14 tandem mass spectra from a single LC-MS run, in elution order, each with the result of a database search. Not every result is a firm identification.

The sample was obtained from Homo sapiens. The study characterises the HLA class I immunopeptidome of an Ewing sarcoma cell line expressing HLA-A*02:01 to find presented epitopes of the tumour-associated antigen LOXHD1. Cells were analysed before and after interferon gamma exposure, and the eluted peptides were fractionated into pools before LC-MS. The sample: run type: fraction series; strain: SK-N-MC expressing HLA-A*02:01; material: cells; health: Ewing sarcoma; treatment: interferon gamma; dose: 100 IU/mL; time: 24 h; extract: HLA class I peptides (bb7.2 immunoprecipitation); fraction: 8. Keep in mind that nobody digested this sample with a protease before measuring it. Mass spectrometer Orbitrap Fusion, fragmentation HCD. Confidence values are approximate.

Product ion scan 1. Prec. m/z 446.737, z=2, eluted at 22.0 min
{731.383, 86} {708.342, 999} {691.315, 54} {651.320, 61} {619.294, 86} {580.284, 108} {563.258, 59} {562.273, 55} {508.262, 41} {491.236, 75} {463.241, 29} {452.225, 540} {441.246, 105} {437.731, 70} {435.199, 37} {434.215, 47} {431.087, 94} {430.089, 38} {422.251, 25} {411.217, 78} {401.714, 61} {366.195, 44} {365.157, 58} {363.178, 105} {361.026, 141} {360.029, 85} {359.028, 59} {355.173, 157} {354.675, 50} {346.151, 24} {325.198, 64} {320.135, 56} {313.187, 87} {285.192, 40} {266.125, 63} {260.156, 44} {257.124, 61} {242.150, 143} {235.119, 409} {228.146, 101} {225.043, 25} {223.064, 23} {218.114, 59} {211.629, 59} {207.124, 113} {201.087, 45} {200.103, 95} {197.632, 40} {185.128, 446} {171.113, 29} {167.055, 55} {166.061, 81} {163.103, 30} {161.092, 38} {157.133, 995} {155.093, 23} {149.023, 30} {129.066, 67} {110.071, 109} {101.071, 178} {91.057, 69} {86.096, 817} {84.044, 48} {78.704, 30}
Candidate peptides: {"ALQQPHQA": 0.50, "ALQQHPQA": 0.25, "anything else": 0.25}
The peaks leave doubt about the order of one residue pair.
Peak annotations (first sequence):
* 84.044 = immonium Q-17
* 86.096 = immonium L/I
* 101.071 = immonium Q
* 110.071 = immonium H
* 157.133 = a2
* 185.128 = b2
* 200.103 = y2-18
* 201.087 = y2-17
* 207.124 = int(PH-28)
* 218.114 = y2
* 235.119 = int(PH)
* 242.150 = int(LQ)
* 257.124 = int(QQ)
* 266.125 = int(HQ)
* 285.192 = a3
* 313.187 = b3
* 354.675 = y6^2+
* 355.173 = y3
* 363.178 = int(QPH)
* 411.217 = y7^2+
* 434.215 = y4-18
* 435.199 = y4-17
* 437.731 = p-18^2+
* 441.246 = b4
* 452.225 = y4
* 491.236 = int(QQPH)
* 563.258 = y5-17
* 580.284 = y5
* 691.315 = y6-17
* 708.342 = y6

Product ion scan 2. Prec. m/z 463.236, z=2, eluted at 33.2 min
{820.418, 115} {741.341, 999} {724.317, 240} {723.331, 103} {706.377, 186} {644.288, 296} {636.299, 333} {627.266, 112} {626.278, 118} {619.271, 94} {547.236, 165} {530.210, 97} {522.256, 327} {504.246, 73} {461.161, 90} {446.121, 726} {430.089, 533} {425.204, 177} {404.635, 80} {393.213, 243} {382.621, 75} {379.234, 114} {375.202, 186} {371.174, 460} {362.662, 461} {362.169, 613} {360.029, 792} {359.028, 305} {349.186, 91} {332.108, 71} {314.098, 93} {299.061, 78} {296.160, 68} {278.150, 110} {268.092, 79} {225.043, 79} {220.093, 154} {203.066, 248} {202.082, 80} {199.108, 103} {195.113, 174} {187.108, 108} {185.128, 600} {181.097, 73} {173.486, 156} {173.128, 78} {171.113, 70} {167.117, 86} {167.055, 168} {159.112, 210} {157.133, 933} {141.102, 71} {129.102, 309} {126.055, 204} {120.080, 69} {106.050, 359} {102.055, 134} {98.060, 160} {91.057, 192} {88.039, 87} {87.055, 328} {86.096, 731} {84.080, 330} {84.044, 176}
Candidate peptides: {"ALPPPTENS": 0.95}
Peak annotations:
* 84.044 = immonium E-18
* 86.096 = immonium L/I
* 87.055 = immonium N
* 88.039 = y1-18
* 102.055 = immonium E
* 106.050 = y1
* 157.133 = a2
* 167.117 = b2-18
* 185.128 = b2
* 202.082 = y2-18
* 203.066 = y2-17
* 220.093 = y2
* 278.150 = int(PPT-18)
* 296.160 = int(PPT)
* 332.108 = y3-17
* 379.234 = b4
* 393.213 = int(PPPT)
* 425.204 = int(PPTE)
* 522.256 = int(PPPTE)
* 530.210 = y5-17
* 547.236 = y5
* 626.278 = y6-18
* 627.266 = y6-17
* 636.299 = int(PPPTEN)
* 644.288 = y6
* 706.377 = b7
* 723.331 = y7-18
* 724.317 = y7-17
* 741.341 = y7
* 820.418 = b8

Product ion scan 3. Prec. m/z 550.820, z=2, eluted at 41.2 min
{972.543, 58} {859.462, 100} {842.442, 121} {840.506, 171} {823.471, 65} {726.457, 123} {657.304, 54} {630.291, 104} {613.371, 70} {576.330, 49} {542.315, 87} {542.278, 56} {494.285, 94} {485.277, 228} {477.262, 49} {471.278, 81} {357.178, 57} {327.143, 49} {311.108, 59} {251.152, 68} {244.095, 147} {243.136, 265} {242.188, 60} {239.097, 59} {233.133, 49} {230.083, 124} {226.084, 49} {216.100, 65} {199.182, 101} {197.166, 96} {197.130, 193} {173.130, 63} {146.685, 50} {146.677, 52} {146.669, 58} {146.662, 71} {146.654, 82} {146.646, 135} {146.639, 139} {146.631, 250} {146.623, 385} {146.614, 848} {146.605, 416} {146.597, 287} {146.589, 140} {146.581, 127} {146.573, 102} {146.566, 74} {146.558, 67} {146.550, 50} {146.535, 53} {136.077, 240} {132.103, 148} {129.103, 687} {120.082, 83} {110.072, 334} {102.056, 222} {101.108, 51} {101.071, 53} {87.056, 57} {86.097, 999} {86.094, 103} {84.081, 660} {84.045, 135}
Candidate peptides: {"KLKNELNEL": 0.95}
Peak annotations:
* 84.045 = immonium E-18
* 84.081 = immonium K-17
* 86.097 = immonium L/I
* 87.056 = immonium N
* 101.108 = a1
* 102.056 = immonium E
* 132.103 = y1
* 242.188 = b2
* 243.136 = y2-18
* 357.178 = y3-18
* 485.277 = b8^2+
* 542.315 = p-17^2+
* 613.371 = b5
* 726.457 = b6
* 823.471 = b7-17
* 840.506 = b7
* 842.442 = y7-17
* 859.462 = y7
* 972.543 = y8

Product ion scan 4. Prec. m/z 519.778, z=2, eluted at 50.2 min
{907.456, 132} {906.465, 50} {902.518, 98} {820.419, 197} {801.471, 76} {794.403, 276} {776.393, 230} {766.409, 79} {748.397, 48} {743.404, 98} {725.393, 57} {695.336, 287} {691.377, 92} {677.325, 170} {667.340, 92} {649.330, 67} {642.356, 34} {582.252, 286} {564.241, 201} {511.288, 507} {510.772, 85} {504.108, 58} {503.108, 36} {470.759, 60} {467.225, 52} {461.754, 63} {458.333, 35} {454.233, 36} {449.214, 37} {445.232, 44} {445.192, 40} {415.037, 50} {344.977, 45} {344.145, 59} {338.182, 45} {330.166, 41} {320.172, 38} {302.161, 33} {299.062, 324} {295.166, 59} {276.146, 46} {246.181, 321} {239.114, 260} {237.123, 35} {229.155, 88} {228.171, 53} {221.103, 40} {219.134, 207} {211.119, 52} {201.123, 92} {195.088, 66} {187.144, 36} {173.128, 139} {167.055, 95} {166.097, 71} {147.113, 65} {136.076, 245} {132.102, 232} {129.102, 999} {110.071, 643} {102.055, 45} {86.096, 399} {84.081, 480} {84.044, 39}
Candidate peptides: {"KTYQGLESL": 0.60, "anything else": 0.40}
Peak annotations:
* 84.044 = immonium E-18
* 84.081 = immonium K-17
* 86.096 = immonium L/I
* 102.055 = immonium E
* 132.102 = y1
* 136.076 = immonium Y
* 201.123 = y2-18
* 219.134 = y2
* 330.166 = y3-18
* 454.233 = b8^2+
* 510.772 = p-18^2+
* 691.377 = b6
* 820.419 = b7
* 907.456 = b8
Another precursor seems to contribute: HTVEDLVKV [z=2] - b2 239.114, y2 246.181, b3 338.182, y4 458.333, b4 467.225, b5 582.252, b6 695.336, b7 794.403, y7 801.471, y8 902.518

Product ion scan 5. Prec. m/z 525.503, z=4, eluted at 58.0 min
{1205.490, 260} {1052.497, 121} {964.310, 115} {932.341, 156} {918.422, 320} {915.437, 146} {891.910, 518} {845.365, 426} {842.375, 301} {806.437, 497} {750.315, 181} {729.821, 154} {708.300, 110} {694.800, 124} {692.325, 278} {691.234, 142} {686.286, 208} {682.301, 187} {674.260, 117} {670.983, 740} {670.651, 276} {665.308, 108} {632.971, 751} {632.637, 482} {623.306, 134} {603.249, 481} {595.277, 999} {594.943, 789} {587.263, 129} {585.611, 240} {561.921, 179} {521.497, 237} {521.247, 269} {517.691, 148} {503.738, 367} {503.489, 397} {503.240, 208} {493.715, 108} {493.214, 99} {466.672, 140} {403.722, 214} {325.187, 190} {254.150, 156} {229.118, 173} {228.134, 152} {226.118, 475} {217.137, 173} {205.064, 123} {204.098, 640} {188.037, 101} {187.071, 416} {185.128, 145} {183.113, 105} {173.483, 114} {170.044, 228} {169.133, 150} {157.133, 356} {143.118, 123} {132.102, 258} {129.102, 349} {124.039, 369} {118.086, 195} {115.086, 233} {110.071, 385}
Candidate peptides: unassigned

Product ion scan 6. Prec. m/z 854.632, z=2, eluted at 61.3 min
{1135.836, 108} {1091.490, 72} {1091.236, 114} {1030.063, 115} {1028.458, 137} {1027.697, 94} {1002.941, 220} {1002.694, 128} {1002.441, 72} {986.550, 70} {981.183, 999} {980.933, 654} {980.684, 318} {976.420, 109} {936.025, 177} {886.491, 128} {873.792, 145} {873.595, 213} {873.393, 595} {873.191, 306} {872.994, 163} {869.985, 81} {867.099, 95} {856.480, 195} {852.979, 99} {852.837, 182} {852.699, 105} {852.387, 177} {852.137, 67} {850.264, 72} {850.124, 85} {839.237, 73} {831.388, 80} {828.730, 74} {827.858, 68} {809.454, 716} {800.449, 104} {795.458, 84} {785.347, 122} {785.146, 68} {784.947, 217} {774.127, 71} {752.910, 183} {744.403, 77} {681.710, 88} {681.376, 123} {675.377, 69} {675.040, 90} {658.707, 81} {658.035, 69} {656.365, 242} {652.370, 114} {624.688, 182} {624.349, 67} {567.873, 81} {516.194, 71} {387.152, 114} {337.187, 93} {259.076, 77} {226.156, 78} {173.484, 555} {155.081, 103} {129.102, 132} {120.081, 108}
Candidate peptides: none found

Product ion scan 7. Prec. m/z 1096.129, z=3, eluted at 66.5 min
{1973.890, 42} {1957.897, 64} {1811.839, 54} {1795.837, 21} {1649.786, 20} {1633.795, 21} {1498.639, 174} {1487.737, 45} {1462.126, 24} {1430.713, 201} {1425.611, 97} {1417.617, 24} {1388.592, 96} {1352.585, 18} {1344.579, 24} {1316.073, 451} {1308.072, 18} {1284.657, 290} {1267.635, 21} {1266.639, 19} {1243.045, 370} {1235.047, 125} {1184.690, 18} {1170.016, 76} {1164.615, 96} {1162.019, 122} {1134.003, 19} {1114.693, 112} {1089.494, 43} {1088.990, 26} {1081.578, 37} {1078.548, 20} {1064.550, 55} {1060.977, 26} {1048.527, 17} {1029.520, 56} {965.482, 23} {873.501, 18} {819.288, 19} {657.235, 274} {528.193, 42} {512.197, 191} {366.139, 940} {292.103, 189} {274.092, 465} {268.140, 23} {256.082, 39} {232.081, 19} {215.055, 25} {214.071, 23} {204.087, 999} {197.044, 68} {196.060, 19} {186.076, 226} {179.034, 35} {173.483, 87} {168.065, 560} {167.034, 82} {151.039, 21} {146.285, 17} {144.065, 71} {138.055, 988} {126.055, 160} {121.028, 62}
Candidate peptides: no confident match

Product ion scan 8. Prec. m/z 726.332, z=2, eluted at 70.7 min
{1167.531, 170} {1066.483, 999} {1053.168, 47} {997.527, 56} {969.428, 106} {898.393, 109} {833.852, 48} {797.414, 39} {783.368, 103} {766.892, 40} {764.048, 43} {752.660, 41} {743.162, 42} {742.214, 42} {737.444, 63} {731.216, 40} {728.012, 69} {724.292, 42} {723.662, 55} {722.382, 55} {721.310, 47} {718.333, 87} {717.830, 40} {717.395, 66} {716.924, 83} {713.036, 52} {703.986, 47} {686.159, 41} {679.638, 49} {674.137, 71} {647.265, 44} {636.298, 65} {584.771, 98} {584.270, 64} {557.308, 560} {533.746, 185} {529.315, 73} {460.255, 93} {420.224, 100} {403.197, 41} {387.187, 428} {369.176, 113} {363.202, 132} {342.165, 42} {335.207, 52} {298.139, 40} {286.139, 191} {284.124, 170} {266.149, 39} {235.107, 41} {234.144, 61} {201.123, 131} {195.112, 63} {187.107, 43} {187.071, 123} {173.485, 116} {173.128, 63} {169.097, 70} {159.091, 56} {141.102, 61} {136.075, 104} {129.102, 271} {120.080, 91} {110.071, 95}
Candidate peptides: none found

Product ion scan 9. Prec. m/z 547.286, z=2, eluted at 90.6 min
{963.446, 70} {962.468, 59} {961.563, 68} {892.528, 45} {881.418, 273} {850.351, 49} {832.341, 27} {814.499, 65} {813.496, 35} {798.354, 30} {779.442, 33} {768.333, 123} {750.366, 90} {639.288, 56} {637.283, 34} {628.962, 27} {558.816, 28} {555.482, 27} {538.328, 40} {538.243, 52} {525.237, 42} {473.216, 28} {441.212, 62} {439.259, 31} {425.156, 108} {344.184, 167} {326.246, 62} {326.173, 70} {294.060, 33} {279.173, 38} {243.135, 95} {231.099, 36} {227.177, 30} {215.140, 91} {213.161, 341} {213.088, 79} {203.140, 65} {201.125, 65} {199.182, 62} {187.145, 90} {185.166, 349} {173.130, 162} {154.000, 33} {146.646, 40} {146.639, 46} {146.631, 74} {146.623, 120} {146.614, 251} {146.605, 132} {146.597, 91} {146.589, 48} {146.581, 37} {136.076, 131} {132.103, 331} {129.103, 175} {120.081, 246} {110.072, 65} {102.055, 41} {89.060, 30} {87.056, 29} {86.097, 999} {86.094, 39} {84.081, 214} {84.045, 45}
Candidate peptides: {"VLLEMM(+15.99)QTL": 0.40, "VLLEM(+15.99)MQTL": 0.30, "anything else": 0.30}
The site of the modification is ambiguous.
Peak annotations (first sequence):
* 84.045 = immonium E-18
* 86.097 = immonium L/I
* 102.055 = immonium E
* 132.103 = y1
* 185.166 = a2
* 199.182 = int(LL-28)
* 213.161 = b2
* 215.140 = y2-18
* 227.177 = int(LL)
* 243.135 = int(LE)
* 326.246 = b3
* 344.184 = y3-17
* 639.288 = y5
* 768.333 = y6
* 881.418 = y7
* 962.468 = b8

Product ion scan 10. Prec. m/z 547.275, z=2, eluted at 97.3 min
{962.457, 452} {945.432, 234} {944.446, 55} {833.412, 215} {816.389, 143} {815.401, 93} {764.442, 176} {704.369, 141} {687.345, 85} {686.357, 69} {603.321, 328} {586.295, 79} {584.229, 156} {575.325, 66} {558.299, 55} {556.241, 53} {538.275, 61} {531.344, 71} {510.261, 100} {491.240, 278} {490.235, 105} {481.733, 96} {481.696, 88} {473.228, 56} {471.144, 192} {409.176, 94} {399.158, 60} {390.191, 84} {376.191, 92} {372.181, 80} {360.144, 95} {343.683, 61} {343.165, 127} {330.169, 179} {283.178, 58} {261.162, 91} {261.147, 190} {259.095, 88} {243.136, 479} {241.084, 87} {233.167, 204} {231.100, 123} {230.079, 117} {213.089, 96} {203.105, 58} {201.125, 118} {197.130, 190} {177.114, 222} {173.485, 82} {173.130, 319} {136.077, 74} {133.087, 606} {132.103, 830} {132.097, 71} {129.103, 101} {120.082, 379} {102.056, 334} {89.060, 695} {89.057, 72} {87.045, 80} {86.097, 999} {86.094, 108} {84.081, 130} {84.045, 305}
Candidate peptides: {"FLDNLTEEL": 0.98}
Peak annotations:
* 84.045 = immonium E-18
* 86.097 = immonium L/I
* 102.056 = immonium E
* 120.082 = immonium F
* 132.103 = y1
* 203.105 = int(TE-28)
* 213.089 = int(TE-18)
* 230.079 = int(DN)
* 231.100 = int(TE)
* 233.167 = a2
* 241.084 = int(EE-18)
* 243.136 = y2-18
* 259.095 = int(EE)
* 261.147 = y2
* 261.162 = b2
* 343.165 = int(LDN)
* 360.144 = int(TEE)
* 372.181 = y3-18
* 376.191 = b3
* 390.191 = y3
* 473.228 = y4-18
* 490.235 = b4
* 491.240 = y4
* 538.275 = p-18^2+
* 575.325 = a5
* 586.295 = b5-17
* 603.321 = b5
* 686.357 = b6-18
* 687.345 = b6-17
* 704.369 = b6
* 815.401 = b7-18
* 816.389 = b7-17
* 833.412 = b7
* 944.446 = b8-18
* 945.432 = b8-17
* 962.457 = b8

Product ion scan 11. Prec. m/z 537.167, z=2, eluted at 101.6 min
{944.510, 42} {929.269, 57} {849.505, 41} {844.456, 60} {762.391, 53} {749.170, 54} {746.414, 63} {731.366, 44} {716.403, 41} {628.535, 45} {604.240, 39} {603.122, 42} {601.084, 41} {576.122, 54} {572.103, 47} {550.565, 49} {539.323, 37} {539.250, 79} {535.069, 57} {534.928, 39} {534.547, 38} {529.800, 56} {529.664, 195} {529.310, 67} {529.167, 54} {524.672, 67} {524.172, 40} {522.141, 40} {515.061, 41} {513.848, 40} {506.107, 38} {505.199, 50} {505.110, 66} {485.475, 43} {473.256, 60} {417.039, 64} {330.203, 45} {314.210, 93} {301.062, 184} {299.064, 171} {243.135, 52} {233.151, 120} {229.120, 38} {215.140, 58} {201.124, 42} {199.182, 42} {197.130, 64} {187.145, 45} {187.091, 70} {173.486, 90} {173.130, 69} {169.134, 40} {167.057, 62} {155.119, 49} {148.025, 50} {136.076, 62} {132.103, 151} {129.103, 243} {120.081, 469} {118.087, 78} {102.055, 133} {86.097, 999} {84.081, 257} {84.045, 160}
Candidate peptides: no reliable match

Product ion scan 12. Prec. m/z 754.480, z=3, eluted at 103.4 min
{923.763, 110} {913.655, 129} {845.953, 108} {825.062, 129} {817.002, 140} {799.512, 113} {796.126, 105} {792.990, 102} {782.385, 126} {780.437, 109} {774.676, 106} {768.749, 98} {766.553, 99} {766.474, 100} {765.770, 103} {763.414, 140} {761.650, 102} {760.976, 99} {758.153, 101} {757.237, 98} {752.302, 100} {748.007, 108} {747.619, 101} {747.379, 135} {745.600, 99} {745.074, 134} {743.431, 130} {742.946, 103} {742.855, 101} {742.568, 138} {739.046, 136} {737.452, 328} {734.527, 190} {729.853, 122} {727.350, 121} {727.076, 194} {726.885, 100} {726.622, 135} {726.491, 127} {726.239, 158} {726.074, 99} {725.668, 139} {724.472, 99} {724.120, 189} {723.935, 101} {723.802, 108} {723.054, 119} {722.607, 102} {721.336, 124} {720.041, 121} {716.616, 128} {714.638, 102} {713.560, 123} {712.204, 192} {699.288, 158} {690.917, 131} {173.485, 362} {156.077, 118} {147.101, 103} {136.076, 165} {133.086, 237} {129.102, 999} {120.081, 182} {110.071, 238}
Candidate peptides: not identified

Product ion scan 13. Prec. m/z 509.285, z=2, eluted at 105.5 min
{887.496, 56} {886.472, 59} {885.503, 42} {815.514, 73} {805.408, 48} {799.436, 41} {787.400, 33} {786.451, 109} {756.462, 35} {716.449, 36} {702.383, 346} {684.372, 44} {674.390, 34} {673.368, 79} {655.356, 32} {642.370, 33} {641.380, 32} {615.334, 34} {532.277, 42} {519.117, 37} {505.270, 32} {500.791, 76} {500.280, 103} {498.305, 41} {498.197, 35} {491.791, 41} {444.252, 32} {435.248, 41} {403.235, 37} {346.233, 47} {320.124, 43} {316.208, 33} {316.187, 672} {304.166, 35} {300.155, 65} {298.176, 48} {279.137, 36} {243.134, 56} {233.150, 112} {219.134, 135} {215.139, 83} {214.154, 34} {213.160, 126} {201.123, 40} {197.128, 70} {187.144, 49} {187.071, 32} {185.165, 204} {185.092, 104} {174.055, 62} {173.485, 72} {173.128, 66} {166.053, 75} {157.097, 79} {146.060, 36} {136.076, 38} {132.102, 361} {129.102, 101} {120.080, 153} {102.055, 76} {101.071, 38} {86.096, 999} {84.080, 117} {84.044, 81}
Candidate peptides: {"TTLWVTPSI": 0.60, "LTEMVKPSI": 0.15, "anything else": 0.25}
The evidence is split between these peptides.
Peak annotations (first sequence):
* 86.096 = immonium L/I
* 132.102 = y1
* 185.092 = b2-18
* 187.144 = int(TL-28)
* 197.128 = int(TL-18)
* 201.123 = y2-18
* 215.139 = int(TL)
* 219.134 = y2
* 298.176 = b3-18
* 316.187 = b3
* 500.280 = p-18^2+
* 674.390 = a6
* 684.372 = b6-18
* 702.383 = b6
* 799.436 = b7
* 886.472 = b8
Another precursor seems to contribute: QLFQGVLTL [z=2] - y2 233.150, y3 346.233, b6 673.368, b7 786.451, b8 887.496

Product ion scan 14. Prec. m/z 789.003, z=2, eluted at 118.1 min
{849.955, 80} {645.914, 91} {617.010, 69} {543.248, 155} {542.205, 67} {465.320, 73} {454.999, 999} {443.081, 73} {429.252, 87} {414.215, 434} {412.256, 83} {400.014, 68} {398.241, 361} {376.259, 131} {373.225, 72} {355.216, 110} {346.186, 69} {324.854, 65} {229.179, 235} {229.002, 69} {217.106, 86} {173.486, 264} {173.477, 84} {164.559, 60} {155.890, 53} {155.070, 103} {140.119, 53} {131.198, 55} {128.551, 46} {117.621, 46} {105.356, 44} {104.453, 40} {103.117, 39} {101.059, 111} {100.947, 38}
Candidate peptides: none found